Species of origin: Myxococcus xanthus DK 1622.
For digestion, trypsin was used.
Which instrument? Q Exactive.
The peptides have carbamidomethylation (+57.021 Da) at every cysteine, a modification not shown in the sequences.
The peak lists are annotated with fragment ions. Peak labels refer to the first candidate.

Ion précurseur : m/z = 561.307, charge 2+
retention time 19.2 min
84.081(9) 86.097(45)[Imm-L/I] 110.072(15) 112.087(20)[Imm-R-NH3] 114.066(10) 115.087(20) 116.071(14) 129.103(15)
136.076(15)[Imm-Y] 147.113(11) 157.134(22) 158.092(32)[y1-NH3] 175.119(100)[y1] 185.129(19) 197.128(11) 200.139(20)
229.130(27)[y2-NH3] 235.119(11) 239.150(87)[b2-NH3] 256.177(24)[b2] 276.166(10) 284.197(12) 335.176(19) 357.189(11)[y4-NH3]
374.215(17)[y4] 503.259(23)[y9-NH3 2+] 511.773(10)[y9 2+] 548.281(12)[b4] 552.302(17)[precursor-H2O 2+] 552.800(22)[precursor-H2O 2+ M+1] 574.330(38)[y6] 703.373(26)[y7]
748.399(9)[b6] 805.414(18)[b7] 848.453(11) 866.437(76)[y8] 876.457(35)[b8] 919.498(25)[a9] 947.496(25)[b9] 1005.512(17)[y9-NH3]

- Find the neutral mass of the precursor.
  Using (m/z − 1.00728) × 2, the mass is 1120.599 Da.

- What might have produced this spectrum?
  VRYESLGAAR
Match probability: 99%

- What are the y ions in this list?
  y1, y4, y6, y7, y8 and y9.

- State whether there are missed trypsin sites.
  The sequence shows 1: after R2.

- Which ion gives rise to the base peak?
  m/z: 175.119 | Ion: y1 | Description: the last residue (R), charge 1+

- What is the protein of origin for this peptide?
  3-hydroxyacyl-CoA dehydrogenase (MXAN_5136, Q1D233), residues 324 to 333.